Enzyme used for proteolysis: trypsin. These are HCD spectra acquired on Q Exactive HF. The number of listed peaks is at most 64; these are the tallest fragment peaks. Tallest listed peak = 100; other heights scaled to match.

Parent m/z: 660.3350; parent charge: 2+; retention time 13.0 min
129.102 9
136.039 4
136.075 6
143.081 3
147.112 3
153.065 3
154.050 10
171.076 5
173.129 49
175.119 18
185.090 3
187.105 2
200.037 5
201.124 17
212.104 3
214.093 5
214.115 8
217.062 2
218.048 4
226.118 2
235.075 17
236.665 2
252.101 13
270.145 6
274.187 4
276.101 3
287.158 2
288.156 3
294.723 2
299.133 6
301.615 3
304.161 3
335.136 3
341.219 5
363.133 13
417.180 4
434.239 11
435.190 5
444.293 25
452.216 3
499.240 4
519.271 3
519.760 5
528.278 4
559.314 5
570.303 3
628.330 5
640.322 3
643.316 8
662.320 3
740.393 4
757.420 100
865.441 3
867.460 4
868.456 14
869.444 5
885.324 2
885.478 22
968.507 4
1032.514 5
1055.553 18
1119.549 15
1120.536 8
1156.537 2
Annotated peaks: 173.129 is a2; 175.119 is y1; 201.124 is b2; 217.062 is internal-SM[Oxidation]-H2O; 226.118 is internal-QP; 235.075 is internal-SM[Oxidation]; 270.145 is b3-H2O; 274.187 is y2; 276.101 is internal-M[Oxidation]Q; 288.156 is b3; 363.133 is internal-SM[Oxidation]Q; 417.180 is b4-H2O; 434.239 is y8-H2O++; 435.190 is b4; 444.293 is y4; 740.393 is y7-NH3; 757.420 is y7; 868.456 is y8-NH3; 885.478 is y8; 1032.514 is y9; 1055.553 is y10-CH4SO; 1119.549 is y10
Candidates:
1. TVSM[Oxidation]QPTDGLVR [0.99]
Molecular formula: C54H94N16O20S
Mass error: +0.3 ppm
Matched intensity: 66%
Backbone bonds with an ion: 7 of 11
Neutral mass: 1318.655 Da